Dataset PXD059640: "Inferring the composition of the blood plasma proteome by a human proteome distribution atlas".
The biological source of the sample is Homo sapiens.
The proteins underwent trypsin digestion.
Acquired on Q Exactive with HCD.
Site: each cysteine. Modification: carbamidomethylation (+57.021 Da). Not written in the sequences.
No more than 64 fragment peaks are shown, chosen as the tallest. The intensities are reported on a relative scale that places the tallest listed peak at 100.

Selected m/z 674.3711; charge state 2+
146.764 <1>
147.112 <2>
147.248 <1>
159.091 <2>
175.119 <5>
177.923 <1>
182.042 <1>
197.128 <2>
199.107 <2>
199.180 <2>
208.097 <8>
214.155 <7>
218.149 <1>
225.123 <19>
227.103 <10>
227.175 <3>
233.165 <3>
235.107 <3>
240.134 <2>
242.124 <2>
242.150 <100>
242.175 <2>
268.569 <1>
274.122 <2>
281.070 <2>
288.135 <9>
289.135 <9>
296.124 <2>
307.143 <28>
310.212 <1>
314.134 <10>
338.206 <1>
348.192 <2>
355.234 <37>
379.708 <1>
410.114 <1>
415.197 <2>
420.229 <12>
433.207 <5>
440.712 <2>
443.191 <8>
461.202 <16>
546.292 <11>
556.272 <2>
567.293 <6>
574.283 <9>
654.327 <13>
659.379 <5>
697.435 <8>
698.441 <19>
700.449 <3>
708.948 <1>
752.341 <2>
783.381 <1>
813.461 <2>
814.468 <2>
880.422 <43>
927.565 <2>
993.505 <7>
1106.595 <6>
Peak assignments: y1 at 147.112; y2 at 307.143; y3 at 420.229; y4 at 567.293; y5 at 654.327; y7 at 880.422; y7 2+ at 440.712; y8 at 993.505; y9 at 1106.595; b2 at 242.150; b3 at 355.234; b2-NH3 at 225.123; b3-NH3 at 338.206; a2 at 214.155; int PE-CO at 199.107; int LL-CO at 199.180; int PE at 227.103; int LL at 227.175; int SF at 235.107; int IC at 274.122; int PES-H2O at 296.124; int PES at 314.134; int SFI at 348.192; int PESF at 461.202; int PESFI at 574.283
Peptide: LQLLPESFICK (confidence 0.99)
Modified residues: only the fixed ones
Chemical formula: C62H102N14O17S
Calculated monoisotopic mass: 1346.7268 Da
Share of listed intensity explained: 72%
Source protein: F-box only protein 7 (FBXO7, Q9Y3I1)
Protein positions: 277-287
Species: Homo sapiens
Measured neutral mass: 1346.728 Da
Residues the ladder does not order: L1-Q2, P5-E6